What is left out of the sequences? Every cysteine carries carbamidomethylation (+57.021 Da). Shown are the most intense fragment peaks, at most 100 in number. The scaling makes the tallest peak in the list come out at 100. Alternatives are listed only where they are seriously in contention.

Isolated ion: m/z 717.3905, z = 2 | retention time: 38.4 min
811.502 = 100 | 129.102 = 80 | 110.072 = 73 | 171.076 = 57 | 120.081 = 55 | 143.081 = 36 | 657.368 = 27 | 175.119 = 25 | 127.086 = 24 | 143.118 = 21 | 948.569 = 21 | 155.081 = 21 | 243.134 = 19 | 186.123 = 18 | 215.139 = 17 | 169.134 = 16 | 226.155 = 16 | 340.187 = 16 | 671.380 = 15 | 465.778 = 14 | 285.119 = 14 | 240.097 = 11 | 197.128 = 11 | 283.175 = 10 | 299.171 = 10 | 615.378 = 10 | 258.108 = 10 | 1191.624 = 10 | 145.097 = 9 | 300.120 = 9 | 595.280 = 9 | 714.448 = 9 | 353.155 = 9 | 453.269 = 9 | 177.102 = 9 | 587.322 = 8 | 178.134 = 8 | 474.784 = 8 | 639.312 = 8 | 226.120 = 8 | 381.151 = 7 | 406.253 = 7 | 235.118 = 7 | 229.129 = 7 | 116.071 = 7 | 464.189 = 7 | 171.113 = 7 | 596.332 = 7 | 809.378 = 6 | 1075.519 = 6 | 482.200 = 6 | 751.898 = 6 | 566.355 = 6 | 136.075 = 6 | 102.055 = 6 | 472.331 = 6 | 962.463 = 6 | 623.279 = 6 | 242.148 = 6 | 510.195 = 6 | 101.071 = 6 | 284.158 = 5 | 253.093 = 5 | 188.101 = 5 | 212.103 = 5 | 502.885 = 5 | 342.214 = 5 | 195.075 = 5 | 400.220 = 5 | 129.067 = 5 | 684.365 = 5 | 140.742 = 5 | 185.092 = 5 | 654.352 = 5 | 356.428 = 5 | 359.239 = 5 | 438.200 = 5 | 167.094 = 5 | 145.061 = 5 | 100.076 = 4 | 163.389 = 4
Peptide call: LEAGDHPVE[Methyl]LLAR
Probability: 0.90
Formula: C63H104N18O20
Matched intensity: 39%
Cleavages seen: 8 of 12
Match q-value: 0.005
Source protein: SPARC (Sparc, P16975)
Location: 204-216
Assigned peaks: imm(E) 102.055 | imm(H) 110.072 | y1 175.119 | a2 215.139 | y2-NH3 229.129 | int(EAG-H2O) 240.097 | b2 243.134 | int(EAG) 258.108 | int(PVE[Methyl]) 340.187 | y3-NH3 342.214 | y3 359.239 | int(AGDH) 381.151 | y7++ 406.253 | int(PVE[Methyl]L) 453.269 | y8-H2O++ 465.778 | y4 472.331 | y8++ 474.784 | int(PVE[Methyl]LL) 566.355 | y11-H2O++ 587.322 | a6 595.280 | y11++ 596.332 | y5 615.378 | b6 623.279 | y6 714.448 | y7 811.502 | y8 948.569 | b9 962.463

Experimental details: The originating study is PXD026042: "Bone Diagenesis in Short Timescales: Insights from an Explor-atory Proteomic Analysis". The biological source of the sample is Rattus rattus. Conditions of this sample: material: limb bone; extract: acid-insoluble guanidine hydrochloride extract. Digestion of the proteins employed trypsin. The peptides were measured on Q Exactive HF.